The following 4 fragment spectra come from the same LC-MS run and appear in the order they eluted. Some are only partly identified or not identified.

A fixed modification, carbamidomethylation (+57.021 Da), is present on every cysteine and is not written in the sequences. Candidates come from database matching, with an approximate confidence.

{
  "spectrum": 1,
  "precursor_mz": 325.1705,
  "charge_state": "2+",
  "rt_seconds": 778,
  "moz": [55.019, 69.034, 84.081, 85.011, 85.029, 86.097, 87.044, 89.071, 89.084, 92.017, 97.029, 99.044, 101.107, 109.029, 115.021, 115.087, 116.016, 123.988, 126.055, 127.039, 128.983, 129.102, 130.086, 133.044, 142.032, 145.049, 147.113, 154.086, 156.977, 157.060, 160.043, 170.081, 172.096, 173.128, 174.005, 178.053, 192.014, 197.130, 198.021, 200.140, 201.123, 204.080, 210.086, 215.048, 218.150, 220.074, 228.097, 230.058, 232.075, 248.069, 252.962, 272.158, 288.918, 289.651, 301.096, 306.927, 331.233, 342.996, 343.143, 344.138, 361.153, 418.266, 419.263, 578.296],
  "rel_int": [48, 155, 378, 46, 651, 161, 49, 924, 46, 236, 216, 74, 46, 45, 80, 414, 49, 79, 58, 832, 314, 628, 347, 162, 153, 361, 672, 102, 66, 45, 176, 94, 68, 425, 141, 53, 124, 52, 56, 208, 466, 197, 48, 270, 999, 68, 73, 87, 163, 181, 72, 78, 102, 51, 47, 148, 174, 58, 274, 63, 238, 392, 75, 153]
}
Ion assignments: -
What it could be: unassigned

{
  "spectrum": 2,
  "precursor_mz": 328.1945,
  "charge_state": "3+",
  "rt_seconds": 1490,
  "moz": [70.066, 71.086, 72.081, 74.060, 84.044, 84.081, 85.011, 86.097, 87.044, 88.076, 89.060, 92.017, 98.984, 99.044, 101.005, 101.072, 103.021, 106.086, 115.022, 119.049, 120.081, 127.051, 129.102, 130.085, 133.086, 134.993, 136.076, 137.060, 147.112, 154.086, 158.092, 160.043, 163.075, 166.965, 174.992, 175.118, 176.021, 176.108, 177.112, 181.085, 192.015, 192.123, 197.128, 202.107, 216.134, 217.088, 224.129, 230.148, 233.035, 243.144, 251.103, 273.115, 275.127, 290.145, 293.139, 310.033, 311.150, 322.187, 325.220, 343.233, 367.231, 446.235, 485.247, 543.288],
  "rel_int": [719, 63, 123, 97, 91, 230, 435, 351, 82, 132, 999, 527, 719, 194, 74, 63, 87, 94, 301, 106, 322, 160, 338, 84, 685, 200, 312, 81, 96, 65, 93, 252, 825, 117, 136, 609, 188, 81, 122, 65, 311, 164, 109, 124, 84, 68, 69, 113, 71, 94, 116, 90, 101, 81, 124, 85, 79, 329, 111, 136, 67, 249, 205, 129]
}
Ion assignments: 70.066 Imm-P, 72.081 Imm-V, 74.060 a1+, 84.081 Imm-K-NH3, 86.097 Imm-L/I, 158.092 y1-NH3+, 175.118 y1+, 230.148 b2+, 290.145 y2+, 322.187 p-H2O+++, 325.220 b3-H2O+, 343.233 b3+, 446.235 y4+, 543.288 y5+
What it could be:
* TKLPPGVDR: 99%

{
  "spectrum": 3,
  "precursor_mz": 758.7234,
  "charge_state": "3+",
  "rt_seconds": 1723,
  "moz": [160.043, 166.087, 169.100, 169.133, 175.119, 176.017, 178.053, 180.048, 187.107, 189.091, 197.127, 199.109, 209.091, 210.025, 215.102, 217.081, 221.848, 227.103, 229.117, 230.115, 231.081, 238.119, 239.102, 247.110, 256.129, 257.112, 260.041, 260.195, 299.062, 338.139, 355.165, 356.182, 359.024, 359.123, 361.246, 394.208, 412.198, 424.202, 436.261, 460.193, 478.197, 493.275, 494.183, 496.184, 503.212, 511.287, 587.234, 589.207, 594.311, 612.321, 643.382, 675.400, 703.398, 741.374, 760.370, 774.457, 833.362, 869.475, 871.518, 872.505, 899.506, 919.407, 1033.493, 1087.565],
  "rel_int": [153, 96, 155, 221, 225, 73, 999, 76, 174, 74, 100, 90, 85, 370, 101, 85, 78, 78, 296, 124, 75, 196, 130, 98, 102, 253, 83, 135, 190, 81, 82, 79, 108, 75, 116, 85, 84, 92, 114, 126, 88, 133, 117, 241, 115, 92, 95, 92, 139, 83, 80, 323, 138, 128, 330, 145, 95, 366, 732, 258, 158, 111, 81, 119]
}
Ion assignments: 229.117 a2+, 238.119 internal PAS-H2O, 239.102 b2-H2O+, 256.129 internal PAS, 257.112 b2+, 260.195 y2+, 356.182 b3+, 361.246 y3+, 436.261 y9++, 503.212 b4+, 511.287 internal PVGGTV, 675.400 y7+, 774.457 y8+, 833.362 b7+, 871.518 y9+
What it could be:
* (ac)-DVVM(ox)TQTPASVSEPVGGTVTIK: 90%

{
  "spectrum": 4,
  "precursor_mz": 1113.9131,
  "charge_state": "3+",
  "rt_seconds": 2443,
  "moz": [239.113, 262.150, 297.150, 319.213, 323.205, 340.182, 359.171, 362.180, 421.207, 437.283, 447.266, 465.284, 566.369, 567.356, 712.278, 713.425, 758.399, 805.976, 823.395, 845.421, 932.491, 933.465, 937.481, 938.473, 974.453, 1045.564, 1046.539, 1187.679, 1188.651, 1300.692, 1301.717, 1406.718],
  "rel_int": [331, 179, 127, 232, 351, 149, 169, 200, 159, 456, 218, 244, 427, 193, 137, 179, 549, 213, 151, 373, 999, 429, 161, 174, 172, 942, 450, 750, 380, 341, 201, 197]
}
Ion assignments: -
What it could be: unknown

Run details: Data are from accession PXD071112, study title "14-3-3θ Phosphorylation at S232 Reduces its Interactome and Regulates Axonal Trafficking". The biological material was derived from Mus musculus. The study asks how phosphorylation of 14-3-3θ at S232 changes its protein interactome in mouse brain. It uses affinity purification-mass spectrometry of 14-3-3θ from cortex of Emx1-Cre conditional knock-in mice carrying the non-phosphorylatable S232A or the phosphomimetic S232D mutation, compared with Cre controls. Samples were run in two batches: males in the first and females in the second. Sample conditions: material: cerebral cortex; genotype: Cre control; sex: male; time: 3 months of age; extract: anti-14-3-3θ immunoprecipitation. Protein cleavage by trypsin. Instrument and fragmentation method: LTQ Orbitrap Velos, HCD.